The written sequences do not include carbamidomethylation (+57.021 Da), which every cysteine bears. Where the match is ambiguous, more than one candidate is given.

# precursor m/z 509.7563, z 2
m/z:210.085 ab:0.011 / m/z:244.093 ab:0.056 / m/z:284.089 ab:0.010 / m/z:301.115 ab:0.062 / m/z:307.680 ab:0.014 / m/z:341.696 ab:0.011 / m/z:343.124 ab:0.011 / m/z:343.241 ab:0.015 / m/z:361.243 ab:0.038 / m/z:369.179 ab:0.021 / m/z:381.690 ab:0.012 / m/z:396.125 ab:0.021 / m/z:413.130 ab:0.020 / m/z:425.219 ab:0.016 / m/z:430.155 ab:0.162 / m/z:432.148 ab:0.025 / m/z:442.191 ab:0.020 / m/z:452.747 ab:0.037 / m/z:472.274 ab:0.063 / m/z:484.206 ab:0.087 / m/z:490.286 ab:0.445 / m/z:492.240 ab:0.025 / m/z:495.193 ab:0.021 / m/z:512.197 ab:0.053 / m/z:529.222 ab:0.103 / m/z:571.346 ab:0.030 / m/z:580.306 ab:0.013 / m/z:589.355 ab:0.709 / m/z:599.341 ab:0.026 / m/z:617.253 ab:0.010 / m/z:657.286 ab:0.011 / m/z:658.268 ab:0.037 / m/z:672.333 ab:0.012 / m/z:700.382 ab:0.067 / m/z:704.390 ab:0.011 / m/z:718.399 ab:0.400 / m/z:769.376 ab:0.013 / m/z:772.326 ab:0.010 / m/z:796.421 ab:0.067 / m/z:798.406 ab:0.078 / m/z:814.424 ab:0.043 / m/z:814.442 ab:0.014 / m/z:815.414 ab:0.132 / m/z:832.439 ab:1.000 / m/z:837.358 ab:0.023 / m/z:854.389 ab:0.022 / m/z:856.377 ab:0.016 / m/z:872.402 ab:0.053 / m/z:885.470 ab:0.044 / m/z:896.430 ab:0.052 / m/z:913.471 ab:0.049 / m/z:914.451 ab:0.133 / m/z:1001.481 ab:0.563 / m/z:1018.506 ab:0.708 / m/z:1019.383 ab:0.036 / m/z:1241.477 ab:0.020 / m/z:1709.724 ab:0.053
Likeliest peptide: DANEVEK(hib)K [90%]
Molecular formula: C42H71N11O18
Monoisotopic mass: 1017.4979 Da
Error: +0.2 ppm
Backbone bonds with an ion: 6 of 7
Species: Mus musculus
Fragment assignments: 244.09 -> internal-NE, 284.09 -> b3-NH3, 301.12 -> b3, 361.24 -> y2, 413.13 -> b4-NH3, 430.16 -> b4, 472.27 -> y3-H2O, 490.29 -> y3, 512.20 -> b5-NH3, 529.22 -> b5, 571.35 -> y4-H2O, 589.36 -> y4, 658.27 -> b6, 700.38 -> y5-H2O, 718.40 -> y5, 814.42 -> y6-H2O, 815.41 -> y6-NH3, 832.44 -> y6, 854.39 -> b7-H2O, 872.40 -> b7, 885.47 -> y7-H2O, 1018.51 -> p

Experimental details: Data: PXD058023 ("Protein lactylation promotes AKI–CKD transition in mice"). The specimen is from Mus musculus. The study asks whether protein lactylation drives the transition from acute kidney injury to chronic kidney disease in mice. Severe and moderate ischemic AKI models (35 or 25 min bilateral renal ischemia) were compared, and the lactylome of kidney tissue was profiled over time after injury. The sample: material: kidney. Digestion of the proteins employed trypsin. Spectra from timsTOF Pro. Processing: isotope clusters collapsed and converted to charge 1; other peaks left as measured.